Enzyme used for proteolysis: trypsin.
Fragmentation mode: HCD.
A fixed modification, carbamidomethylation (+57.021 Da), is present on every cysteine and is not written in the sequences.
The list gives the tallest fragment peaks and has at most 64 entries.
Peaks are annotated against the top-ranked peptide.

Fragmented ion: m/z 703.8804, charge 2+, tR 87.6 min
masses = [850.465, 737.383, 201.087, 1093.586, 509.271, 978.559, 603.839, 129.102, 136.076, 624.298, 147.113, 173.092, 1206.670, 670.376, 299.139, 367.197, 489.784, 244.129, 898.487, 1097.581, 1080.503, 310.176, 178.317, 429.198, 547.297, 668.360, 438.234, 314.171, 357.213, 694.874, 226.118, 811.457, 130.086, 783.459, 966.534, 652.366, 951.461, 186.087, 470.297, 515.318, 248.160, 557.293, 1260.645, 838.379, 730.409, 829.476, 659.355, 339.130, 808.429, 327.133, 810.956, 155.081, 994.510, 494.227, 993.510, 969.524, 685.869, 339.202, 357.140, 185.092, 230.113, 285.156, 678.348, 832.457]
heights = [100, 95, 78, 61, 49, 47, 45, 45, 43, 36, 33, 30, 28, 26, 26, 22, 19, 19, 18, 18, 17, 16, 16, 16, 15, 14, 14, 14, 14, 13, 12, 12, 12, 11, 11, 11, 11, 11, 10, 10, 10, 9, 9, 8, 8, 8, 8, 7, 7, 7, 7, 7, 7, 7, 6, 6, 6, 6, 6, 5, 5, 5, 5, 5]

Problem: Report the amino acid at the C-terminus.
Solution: Lysine, written K.

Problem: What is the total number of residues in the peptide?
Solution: It has 13 residues.

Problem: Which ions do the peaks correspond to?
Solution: y1 +K (147.11), y2 +Y (310.18), y3 +G (367.20), y4 +A (438.23), y5 +A (509.27), y6 +D (624.30), y7 +L (737.38), y8 +L (850.47), y9 +K (978.56), y9++ (489.78), y10 +D (1093.59), y10++ (547.30), y11 +L (1206.67), y11++ (603.84), y12++ +E (668.36), b2 +AE (201.09), b3 +L (314.17), b4 +D (429.20), b5 +K (557.29), b6 +L (670.38), b7 +L (783.46), b8 +D (898.49), b9 +A (969.52), b11 +AG (1097.58), b12 +Y (1260.65), y1-H2O (129.10), y1-NH3 (130.09), y8-H2O (832.46), y12-H2O++ (659.36), b6-H2O (652.37), a2 (173.09), precursor-H2O++ (694.87), internal-DK (244.13), internal-LDK (357.21), internal-LDKL (470.30), imm. Y (136.08)

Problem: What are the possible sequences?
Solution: AELDKLLDAAGYK - 99%

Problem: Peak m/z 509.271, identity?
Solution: m/z 509.271: y5, the last 5 residues (AAGYK), charge 1+.

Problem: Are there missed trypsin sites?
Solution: Yes, 1: after K5.

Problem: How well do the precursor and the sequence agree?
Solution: m/z calculated: 703.8799. Resulting error: +0.7 ppm.

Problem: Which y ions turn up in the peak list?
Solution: y1, y2, y3, y4, y5, y6, y7, y8, y9, y10, y11 and y12.